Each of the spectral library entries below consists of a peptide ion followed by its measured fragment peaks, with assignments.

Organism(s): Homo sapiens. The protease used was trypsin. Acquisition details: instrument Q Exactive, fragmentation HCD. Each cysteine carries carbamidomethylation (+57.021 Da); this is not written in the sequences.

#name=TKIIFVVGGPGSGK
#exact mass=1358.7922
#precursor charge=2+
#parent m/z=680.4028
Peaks
Mz=100.496; h=40
Mz=129.102; h=810; ion=y1-H2O
Mz=159.091; h=43
Mz=185.128; h=43
Mz=197.165; h=53
Mz=199.180; h=61; ion=int II-CO
Mz=204.134; h=56; ion=y2
Mz=212.139; h=150; ion=b2-H2O
Mz=227.175; h=71; ion=int II
Mz=230.150; h=739; ion=b2
Mz=270.181; h=185
Mz=291.166; h=37; ion=y3
Mz=303.885; h=37
Mz=308.196; h=51
Mz=325.223; h=223; ion=b3-H2O
Mz=343.233; h=591; ion=b3
Mz=355.270; h=65; ion=int KII
Mz=360.228; h=40; ion=int IFV
Mz=374.244; h=70; ion=int IIF
Mz=383.264; h=168
Mz=409.228; h=38
Mz=427.229; h=42; ion=y5-H2O
Mz=428.322; h=62; ion=a4
Mz=445.240; h=324; ion=y5
Mz=456.317; h=208; ion=b4
Mz=473.312; h=42; ion=int IIFV
Mz=490.300; h=48
Mz=502.261; h=269; ion=y6
Mz=530.332; h=40
Mz=541.270; h=42; ion=y7-H2O
Mz=559.282; h=726; ion=y7
Mz=603.385; h=80; ion=b5
Mz=658.350; h=583; ion=y8
Mz=702.454; h=86; ion=b6
Mz=757.418; h=488; ion=y9
Mz=801.519; h=62; ion=b7
Mz=815.377; h=78
Mz=904.486; h=1000; ion=y10
Mz=1017.570; h=859; ion=y11
Mz=1130.653; h=616; ion=y12
Estimated confidence: near certain

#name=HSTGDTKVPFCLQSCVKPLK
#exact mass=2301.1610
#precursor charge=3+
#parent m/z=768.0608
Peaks
Mz=110.071; h=1000; ion=imm(H)
Mz=129.102; h=522; ion=y1-H2O
Mz=147.113; h=179; ion=y1
Mz=183.149; h=112; ion=int PL-CO
Mz=197.103; h=89; ion=a2
Mz=207.088; h=143; ion=b2-H2O
Mz=211.144; h=99; ion=int PL
Mz=217.133; h=175; ion=int PF-CO
Mz=225.098; h=558; ion=b2
Mz=230.150; h=91; ion=int TK
Mz=245.128; h=108; ion=int PF
Mz=357.249; h=703; ion=y3
Mz=404.700; h=133; ion=b8-H2O^2
Mz=405.158; h=183; ion=int PFC
Mz=413.706; h=136; ion=b8^2
Mz=485.344; h=165; ion=y4
Mz=498.193; h=210; ion=b5
Mz=584.304; h=89
Mz=599.241; h=182; ion=b6
Mz=602.314; h=152
Mz=646.299; h=88; ion=int PFCLQ
Mz=671.335; h=102
Mz=689.344; h=184
Mz=727.336; h=303; ion=b7
Mz=736.365; h=89
Mz=738.887; h=523; ion=y12^2
Mz=762.055; h=282; ion=parent-H2O^3
Mz=790.381; h=111
Mz=808.393; h=464; ion=b8-H2O
Mz=826.404; h=284; ion=b8
Mz=831.475; h=273; ion=y7
Mz=959.532; h=220; ion=y8
Mz=992.428; h=110
Mz=1039.542; h=118; ion=y18^2
Mz=1072.617; h=225; ion=y9
Mz=1083.055; h=193; ion=y19^2
Mz=1120.526; h=129
Mz=1232.646; h=224; ion=y10
Mz=1379.716; h=109; ion=y11
Mz=1476.768; h=840; ion=y12
Estimated confidence: near certain